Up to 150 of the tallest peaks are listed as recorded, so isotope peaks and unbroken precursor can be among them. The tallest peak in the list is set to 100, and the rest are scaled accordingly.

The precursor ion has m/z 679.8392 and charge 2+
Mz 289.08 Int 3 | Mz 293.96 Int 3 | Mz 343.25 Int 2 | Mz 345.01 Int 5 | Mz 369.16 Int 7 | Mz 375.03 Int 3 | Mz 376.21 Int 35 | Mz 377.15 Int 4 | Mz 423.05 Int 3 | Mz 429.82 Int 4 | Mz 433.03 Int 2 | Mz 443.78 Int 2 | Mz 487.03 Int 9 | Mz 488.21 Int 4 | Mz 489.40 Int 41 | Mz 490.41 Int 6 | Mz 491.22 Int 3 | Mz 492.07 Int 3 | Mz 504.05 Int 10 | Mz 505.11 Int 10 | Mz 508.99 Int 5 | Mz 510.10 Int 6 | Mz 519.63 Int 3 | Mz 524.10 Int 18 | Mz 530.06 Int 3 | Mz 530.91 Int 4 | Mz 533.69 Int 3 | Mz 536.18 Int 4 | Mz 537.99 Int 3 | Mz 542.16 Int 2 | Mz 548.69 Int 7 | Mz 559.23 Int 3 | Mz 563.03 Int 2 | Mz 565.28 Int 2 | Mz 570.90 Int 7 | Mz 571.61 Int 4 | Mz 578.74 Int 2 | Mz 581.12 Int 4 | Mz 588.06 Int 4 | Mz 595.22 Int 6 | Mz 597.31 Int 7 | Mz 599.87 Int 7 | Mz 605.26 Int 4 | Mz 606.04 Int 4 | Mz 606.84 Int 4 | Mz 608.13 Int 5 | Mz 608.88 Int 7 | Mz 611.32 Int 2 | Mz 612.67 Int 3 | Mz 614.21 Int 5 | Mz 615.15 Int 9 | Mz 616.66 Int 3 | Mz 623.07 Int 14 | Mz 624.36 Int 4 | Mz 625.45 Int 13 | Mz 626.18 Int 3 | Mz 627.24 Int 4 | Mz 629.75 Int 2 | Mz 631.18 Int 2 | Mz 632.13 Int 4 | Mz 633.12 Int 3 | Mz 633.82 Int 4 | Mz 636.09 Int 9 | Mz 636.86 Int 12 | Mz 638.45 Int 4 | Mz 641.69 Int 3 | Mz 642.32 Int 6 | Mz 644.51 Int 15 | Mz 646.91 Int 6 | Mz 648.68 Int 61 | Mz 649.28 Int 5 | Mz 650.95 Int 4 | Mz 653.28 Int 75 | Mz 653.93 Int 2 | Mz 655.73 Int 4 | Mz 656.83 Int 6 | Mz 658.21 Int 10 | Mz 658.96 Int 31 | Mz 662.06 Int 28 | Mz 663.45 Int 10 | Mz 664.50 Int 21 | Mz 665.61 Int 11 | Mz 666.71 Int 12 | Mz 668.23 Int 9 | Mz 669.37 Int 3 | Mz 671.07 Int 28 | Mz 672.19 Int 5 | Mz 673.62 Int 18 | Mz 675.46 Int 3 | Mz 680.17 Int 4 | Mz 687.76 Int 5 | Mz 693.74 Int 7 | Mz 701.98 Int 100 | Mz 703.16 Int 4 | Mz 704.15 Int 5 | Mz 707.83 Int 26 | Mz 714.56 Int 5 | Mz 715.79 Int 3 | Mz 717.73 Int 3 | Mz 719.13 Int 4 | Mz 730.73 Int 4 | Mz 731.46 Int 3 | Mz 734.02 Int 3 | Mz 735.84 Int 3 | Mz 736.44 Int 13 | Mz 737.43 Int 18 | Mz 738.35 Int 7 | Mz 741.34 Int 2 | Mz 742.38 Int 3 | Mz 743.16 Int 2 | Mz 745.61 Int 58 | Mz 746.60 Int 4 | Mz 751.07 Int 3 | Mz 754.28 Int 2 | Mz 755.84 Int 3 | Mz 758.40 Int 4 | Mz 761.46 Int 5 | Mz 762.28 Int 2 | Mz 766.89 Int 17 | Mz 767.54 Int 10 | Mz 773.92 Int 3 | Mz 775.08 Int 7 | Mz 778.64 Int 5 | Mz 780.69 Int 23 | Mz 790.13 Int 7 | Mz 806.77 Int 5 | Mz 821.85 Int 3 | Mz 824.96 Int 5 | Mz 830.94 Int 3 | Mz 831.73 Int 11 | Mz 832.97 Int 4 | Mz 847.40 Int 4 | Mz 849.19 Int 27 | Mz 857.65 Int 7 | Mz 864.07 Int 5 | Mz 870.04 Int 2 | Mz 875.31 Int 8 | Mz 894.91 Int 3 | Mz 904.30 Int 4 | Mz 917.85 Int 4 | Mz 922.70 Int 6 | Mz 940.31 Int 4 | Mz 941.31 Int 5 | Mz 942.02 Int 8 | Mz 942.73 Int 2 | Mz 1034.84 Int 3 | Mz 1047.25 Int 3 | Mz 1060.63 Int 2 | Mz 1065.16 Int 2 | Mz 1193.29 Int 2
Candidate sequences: unknown
Precursor neutral mass: 1357.664 Da

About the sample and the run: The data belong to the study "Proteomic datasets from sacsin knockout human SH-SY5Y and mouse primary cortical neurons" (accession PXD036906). Source species: Mus musculus. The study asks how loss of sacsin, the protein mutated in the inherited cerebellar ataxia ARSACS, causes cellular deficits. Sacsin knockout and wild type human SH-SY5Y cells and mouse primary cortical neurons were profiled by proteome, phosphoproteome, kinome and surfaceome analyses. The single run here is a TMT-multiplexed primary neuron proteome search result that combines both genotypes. Digestion protease: trypsin. Fragmented by CID. Low-resolution MS/MS; allow 0.5 m/z on fragment masses.